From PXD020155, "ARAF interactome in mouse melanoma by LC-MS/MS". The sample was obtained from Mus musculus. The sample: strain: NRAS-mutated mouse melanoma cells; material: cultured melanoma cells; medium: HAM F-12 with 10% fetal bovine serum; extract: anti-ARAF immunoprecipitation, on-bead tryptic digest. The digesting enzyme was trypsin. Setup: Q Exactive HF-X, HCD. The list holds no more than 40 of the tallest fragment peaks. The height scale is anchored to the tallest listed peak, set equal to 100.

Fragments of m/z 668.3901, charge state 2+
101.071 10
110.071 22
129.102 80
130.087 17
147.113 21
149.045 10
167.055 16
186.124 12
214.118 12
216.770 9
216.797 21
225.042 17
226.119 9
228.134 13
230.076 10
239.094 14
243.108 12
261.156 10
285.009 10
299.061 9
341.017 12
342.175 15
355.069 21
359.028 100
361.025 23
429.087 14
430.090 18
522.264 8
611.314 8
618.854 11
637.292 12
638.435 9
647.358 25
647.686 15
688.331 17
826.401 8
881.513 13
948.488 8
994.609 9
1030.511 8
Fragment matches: 147.113 [y1], 638.435 [y5], 881.513 [y7], 994.609 [y8], 618.854 [y10++], 214.118 [b2], 342.175 [b3], 948.488 [b8], 129.102 [y1-H2O], 130.087 [y1-NH3], 186.124 [a2], 101.071 [immonium Q], 110.071 [immonium H]
Leading candidate: VNQIQDHLLKK
Estimated confidence: 99%
Modified residues: none | Elemental formula: C59H102N18O17 | Calculated monoisotopic mass: 1334.7670 Da | Mass error: -1.0 ppm | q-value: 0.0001 | Measured neutral mass: 1334.766 Da | Residues whose order the peaks leave open: Q5-D6, H7-L8, L9-K10